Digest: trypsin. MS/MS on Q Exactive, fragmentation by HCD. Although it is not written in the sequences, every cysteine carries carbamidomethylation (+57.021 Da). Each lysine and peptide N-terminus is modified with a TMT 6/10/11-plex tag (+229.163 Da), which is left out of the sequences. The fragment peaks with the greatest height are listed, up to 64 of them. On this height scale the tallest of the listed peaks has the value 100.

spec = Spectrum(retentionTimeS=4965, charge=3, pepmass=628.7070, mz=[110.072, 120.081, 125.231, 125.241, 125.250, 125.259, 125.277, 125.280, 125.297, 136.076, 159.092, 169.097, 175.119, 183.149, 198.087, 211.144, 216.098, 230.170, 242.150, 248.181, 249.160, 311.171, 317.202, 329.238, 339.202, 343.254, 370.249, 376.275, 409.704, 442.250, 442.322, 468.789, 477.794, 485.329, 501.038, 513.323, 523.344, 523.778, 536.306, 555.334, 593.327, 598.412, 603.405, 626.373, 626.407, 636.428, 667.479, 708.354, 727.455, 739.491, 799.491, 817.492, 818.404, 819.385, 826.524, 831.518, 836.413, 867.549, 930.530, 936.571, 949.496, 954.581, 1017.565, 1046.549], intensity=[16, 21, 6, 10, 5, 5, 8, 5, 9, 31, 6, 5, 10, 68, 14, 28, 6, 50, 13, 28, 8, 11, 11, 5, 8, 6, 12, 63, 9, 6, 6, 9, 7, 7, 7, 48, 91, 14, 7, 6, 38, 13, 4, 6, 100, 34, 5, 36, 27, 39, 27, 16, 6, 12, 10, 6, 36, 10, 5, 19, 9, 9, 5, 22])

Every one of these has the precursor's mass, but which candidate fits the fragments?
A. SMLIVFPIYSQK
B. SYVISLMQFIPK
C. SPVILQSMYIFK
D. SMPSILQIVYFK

C, which is SPVILQSMYIFK. Count the b and y ions that match: 2 for A, 2 for B, 12 for C and 3 for D.

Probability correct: 99%
Fragment annotation:
120.08 → imm F
136.08 → imm Y
198.09 → QS-H2O internal
216.10 → QS internal
230.17 → tag ion
242.15 → LQ internal
317.20 → b1
376.28 → y1
485.33 → a3
513.32 → b3
523.34 → y2
598.41 → a4
626.41 → b4
636.43 → y3
739.49 → b5
799.49 → y4
867.55 → b6
930.53 → y5
936.57 → b7-H2O
954.58 → b7
1017.57 → y6